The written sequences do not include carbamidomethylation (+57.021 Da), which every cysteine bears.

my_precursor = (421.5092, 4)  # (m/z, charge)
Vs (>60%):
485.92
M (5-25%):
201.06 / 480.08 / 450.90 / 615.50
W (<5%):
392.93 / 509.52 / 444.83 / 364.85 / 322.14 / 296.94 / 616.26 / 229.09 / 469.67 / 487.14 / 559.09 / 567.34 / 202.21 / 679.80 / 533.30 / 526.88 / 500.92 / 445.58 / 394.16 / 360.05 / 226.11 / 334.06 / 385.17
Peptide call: DLPKLVEGLKRLSKS [almost certain, 99%]
Mods: none; Formula: C75H135N21O22; Theoretical neutral mass: 1682.0091 Da; Precursor mass error: -0.8 ppm; Explained intensity: 71%; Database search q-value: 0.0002; Protein's organism: Schizosaccharomyces pombe; Precursor neutral mass: 1682.008 Da
Identified fragments: 201.06 a2 | 229.09 b2 | 444.83 y8^2 | 485.92 y13^3 | 509.52 y9^2 | 615.50 y11^2

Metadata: The material is from Schizosaccharomyces pombe OY26. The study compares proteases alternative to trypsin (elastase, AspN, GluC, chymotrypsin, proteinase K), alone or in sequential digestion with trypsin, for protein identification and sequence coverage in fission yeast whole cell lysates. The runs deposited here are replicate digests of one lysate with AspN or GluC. Experimental condition: strain: oy26; material: whole cell lysate; extract: in-gel digest with AspN. Digested with Asp-N. Acquired on LTQ Orbitrap Elite with CID. Fragment tolerance: 0.5 m/z.